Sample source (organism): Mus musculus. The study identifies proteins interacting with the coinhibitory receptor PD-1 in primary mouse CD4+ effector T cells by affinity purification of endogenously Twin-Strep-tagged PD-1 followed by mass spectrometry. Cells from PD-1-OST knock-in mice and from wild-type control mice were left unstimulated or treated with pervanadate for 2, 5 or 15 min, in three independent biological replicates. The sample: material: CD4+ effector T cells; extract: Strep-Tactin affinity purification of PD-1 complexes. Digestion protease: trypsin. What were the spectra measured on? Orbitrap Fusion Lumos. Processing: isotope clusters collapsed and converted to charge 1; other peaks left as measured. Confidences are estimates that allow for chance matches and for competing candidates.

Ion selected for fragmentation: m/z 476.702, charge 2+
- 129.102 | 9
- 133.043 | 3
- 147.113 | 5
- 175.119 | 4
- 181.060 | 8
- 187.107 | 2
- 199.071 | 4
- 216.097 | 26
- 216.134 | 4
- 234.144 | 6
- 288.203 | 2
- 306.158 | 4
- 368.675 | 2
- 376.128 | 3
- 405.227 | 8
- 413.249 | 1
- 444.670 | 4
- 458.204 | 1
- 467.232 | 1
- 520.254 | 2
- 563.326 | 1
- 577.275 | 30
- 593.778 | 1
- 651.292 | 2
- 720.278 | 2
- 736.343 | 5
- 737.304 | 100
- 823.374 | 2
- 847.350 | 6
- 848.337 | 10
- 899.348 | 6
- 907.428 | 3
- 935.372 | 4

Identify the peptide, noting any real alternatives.
  SQC[+57.0215]EC[+57.0215]LR, almost certain, 98%

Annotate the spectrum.
133.04 imm. C(cam)
175.12 y1
199.07 b2-NH3
216.10 b2
288.20 y2
376.13 b3
577.28 y4
720.28 y5-NH3
737.30 y5
847.35 y6-H2O
848.34 y6-NH3